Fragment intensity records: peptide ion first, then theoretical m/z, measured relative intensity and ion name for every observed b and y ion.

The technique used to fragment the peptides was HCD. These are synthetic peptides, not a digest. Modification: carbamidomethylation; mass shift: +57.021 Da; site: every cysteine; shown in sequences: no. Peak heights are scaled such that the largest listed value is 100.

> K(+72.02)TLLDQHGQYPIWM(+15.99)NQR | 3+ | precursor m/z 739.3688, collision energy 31
- 175.12=93 <y1>
- 282.63=6 <y4^2>
- 302.17=89 <b2>
- 303.18=16 <y2>
- 322.19=1 <b5^2>
- 415.26=56 <b3>
- 417.22=7 <y3>
- 454.75=2 <b7^2>
- 480.74=41 <y7^2>
- 483.26=31 <b8^2>
- 528.34=1 <b4>
- 547.29=29 <b9^2>
- 562.27=18 <y8^2>
- 564.26=21 <y4>
- 626.30=2 <y9^2>
- 628.82=8 <b10^2>
- 654.81=2 <y10^2>
- 677.34=6 <b11^2>
- 723.34=17 <y11^2>
- 750.34=51 <y5>
- 771.42=11 <b6>
- 844.88=10 <y13^2>
- 863.42=12 <y6>
- 900.44=2 <b14^2>
- 901.43=12 <y14^2>
- 908.48=9 <b7>
- 957.97=35 <y15^2>
- 960.47=73 <y7>
- 965.51=12 <b8>
- 1008.49=39 <y16^2>
- 1093.56=15 <b9>
- 1123.54=100 <y8>
- 1251.59=3 <y9>
- 1256.63=14 <b10>
- 1308.62=31 <y10>
- 1445.67=1 <y11>

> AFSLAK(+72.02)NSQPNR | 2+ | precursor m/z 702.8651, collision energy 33
- 175.12=14 <y1>
- 219.11=40 <b2>
- 289.16=3 <y2>
- 306.14=30 <b3>
- 358.18=1 <y6^2>
- 386.21=72 <y3>
- 419.23=7 <b4>
- 458.24=5 <y7^2>
- 490.27=5 <b5>
- 493.75=2 <y8^2>
- 514.27=14 <y4>
- 550.30=1 <y9^2>
- 601.31=30 <y5>
- 690.38=3 <b6>
- 715.35=63 <y6>
- 915.46=77 <y7>
- 986.50=100 <y8>
- 1099.59=25 <y9>
- 1186.62=47 <y10>

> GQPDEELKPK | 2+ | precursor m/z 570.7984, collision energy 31
- 147.11=17 <y1>
- 186.09=55 <b2>
- 244.17=35 <y2>
- 283.14=1 <b3>
- 372.26=9 <y3>
- 398.17=1 <b4>
- 449.22=2 <b8^2>
- 478.26=100 <y8^2>
- 485.34=6 <y4>
- 527.21=1 <b5>
- 614.39=5 <y5>
- 743.43=13 <y6>
- 858.46=12 <y7>
- 955.51=51 <y8>
- 994.48=1 <b9>

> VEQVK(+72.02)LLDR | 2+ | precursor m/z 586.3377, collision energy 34
- 175.12=100 <y1>
- 229.12=53 <b2>
- 290.15=19 <y2>
- 357.18=34 <b3>
- 358.72=10 <y5^2>
- 403.23=49 <y3>
- 456.25=7 <b4>
- 516.31=67 <y4>
- 716.43=92 <y5>
- 815.50=77 <y6>
- 943.56=82 <y7>
- 1072.60=31 <y8>

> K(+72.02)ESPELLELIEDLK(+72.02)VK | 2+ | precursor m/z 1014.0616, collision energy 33
- 147.11=49 <y1>
- 246.18=19 <y2>
- 330.17=92 <b2>
- 417.20=100 <b3>
- 446.30=46 <y3>
- 559.38=21 <y4>
- 674.41=29 <y5>
- 803.45=13 <y6>
- 916.53=28 <y7>
- 1029.62=53 <y8>
- 1158.66=37 <y9>
- 1271.75=29 <y10>
- 1384.83=21 <y11>
- 1610.93=33 <y13>

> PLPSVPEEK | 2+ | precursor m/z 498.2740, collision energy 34
- 147.11=10 <y1>
- 211.14=25 <b2>
- 276.16=17 <y2>
- 393.21=27 <y7^2>
- 502.25=100 <y4>
- 601.32=11 <y5>
- 688.35=15 <y6>
- 785.40=71 <y7>
- 898.49=3 <y8>

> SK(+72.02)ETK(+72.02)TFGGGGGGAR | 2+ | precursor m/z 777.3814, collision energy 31
- 175.12=26 <y1>
- 246.16=1 <y2>
- 288.16=95 <b2>
- 303.18=1 <y3>
- 360.20=5 <y4>
- 368.18=3 <y9^2>
- 417.20=60 <b3>
- 474.24=15 <y6>
- 512.25=1 <b8^2>
- 518.76=1 <y11^2>
- 531.26=24 <y7>
- 569.27=2 <b10^2>
- 569.29=2 <y12^2>
- 588.28=54 <y8>
- 626.30=1 <b12^2>
- 718.36=5 <b5>
- 735.35=78 <y9>
- 819.41=8 <b6>
- 836.40=100 <y10>
- 966.48=4 <b7>
- 1036.52=29 <y11>
- 1080.52=1 <b9>
- 1137.56=55 <y12>
- 1266.61=51 <y13>